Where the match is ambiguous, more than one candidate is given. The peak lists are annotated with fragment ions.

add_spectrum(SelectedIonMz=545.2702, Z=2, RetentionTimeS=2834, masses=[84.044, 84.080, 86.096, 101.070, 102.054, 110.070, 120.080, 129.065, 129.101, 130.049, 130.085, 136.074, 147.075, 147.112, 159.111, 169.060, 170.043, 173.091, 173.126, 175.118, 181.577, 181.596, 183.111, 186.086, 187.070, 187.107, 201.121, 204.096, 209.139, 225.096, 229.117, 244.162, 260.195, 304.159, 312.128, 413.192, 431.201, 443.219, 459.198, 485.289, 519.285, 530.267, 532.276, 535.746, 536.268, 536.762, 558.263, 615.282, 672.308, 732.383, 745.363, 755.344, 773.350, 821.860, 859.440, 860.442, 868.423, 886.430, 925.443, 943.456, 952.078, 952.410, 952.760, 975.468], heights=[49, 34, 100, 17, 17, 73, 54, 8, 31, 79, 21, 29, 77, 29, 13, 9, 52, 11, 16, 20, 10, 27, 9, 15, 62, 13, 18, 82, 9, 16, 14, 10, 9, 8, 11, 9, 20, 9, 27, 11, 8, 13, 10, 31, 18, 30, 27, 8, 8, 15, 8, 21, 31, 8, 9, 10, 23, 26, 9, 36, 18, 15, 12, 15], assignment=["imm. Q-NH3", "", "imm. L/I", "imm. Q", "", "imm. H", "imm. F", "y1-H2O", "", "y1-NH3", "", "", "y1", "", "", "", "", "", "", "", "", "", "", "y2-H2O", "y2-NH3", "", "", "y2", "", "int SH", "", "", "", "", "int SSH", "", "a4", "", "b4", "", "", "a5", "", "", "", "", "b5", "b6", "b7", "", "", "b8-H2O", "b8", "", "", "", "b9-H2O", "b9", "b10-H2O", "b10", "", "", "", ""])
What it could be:
1. FSSHVGGTLGQ - 99%
PTMs: none; Formula: C47H72N14O16; Precursor mass error: +0.7 ppm; Cleavages seen: 7 of 10; Source protein: Inter-alpha-trypsin inhibitor heavy chain H4 (ITIH4, Q14624); Protein positions: 867-877; Species: Homo sapiens; Precursor neutral mass: 1088.526 Da; Peptide ends: one end was not made by the enzyme; Order taken from the database: F1-H4

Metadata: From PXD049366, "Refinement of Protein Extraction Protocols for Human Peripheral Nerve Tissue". Sample from Homo sapiens. Recorded for this sample: material: sural nerve tissue, fresh frozen; extract: RIPA buffer then 8 M urea, Bullet Blender; dose: 10000 µg tissue. Cleaved with trypsin. The instrument in this experiment was Orbitrap Eclipse; ions were fragmented by HCD.